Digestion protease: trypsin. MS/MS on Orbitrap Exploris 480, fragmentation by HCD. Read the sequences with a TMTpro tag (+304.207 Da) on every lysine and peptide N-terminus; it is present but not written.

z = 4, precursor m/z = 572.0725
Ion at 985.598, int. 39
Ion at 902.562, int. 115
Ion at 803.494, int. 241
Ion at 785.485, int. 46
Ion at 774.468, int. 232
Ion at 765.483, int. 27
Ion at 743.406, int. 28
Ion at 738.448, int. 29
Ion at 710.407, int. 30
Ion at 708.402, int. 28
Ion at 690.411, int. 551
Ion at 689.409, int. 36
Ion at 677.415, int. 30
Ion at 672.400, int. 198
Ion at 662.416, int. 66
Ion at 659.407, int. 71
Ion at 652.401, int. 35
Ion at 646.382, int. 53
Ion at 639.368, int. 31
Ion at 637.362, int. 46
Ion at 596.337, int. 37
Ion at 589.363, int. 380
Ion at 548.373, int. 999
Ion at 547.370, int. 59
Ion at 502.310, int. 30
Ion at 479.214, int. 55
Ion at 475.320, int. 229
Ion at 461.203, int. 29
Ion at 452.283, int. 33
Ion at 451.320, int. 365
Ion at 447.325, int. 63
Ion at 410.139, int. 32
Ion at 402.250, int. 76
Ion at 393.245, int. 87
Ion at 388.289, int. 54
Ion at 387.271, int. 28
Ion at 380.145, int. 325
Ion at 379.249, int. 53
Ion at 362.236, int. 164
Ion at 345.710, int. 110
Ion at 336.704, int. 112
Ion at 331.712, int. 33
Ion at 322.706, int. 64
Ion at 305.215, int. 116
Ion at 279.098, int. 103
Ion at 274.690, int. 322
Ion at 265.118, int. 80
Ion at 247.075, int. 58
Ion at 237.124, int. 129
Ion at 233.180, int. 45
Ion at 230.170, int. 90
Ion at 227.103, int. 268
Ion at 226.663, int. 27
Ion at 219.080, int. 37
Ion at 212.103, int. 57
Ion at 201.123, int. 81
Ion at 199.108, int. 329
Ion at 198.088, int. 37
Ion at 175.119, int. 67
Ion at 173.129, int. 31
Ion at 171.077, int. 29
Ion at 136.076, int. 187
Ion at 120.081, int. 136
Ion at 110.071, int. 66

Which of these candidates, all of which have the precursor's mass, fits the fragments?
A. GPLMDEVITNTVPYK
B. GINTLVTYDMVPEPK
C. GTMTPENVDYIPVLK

Selected: B, GINTLVTYDMVPEPK. Compare the matched b and y ions: 2 for A, 11 for B and 2 for C.

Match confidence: confident, 99%
Identified fragments: 451.320 is y1, 548.373 is y2, 274.690 is y2²⁺, 677.415 is y3, 774.468 is y4, 362.236 is b1, 475.320 is b2, 589.363 is b3, 690.411 is b4, 803.494 is b5, 902.562 is b6, 659.407 is y3-H2O, 672.400 is b4-H2O, 785.485 is b5-H2O, 985.598 is b7-H2O, 447.325 is a2, 662.416 is a4, 173.129 is int(VT-CO), 199.108 is int(PE-CO), 201.123 is int(VT), 219.080 is int(DM-CO), 227.103 is int(PE), 237.124 is int(TY-CO), 247.075 is int(DM), 265.118 is int(TY), 279.098 is int(YD), 380.145 is int(TYD), 410.139 is int(YDM), 479.214 is int(VTYD), 136.076 is imm(Y), 305.215 is whole tag